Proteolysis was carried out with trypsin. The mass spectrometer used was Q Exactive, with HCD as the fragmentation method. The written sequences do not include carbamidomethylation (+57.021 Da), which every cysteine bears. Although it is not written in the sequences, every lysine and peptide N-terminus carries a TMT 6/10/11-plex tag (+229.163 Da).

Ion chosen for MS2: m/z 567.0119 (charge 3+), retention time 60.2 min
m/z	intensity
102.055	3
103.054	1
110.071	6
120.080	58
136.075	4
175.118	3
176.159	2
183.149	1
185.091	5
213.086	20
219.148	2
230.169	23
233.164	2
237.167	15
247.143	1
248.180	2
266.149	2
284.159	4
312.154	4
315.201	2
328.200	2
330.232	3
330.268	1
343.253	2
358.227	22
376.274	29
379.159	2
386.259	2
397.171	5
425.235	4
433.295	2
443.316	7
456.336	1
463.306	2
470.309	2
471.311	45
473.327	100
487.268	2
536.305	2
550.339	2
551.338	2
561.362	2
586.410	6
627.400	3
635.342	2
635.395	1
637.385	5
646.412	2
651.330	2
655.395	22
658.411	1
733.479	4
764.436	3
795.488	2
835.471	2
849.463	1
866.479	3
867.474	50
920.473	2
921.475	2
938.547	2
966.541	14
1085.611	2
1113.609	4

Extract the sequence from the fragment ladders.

The precursor at m/z 567.0119, charge 3+, has a neutral mass of 1698.014 Da.

Take water plus a proton (19.018) as the start and read the y series from the C-terminus:
y1 376.274: +357.256 = K(+229.16)
y2 473.327: +97.053 = P
y3 586.410: +113.083 = L/I
y4 733.479: +147.069 = F
From the final y ion to the whole peptide (MH+): 965.54 = residues left unassigned

b-ion ladder, read starting at the N-terminus, from a single proton (1.007):
b1 358.227: +357.220 = Q with the terminal +229.16
b2 471.311: +113.084 = L/I
b4 655.395: +184.084 = possibly P + S
b6 867.474: +212.079 = possibly D + P
b7 966.541: +99.067 = V
b8 1113.609: +147.068 = F
Between the last b ion and the whole peptide (MH+ - H2O): 567.40 = residues left unassigned

Result: QL[184.084][212.079]VFLPK, incomplete where a mass is shown. L = Leu or Ile.

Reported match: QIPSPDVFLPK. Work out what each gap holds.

- PS: calculated 184.085, observed 184.084
- PD: calculated 212.080, observed 212.079
Calculated mass 1698.012 Da; observed 1698.014 Da.

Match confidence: 99%
Peaks accounted for: imm. F at 120.080, internal PS at 185.091, internal PD at 213.086, internal VF-CO at 219.148, tag ion at 230.169, y2++ at 237.167, internal VF at 247.143, internal PDV at 312.154, a1 at 330.232, b1 at 358.227, y1 at 376.274, internal PSPD at 397.171, a2 at 443.316, b2 at 471.311, y2 at 473.327, b3-NH3 at 551.338, y3 at 586.410, a4 at 627.400, b4-H2O at 637.385, b4 at 655.395, y4 at 733.479, b6-H2O at 849.463, b6 at 867.474, a7 at 938.547, b7 at 966.541, a8 at 1085.611, b8 at 1113.609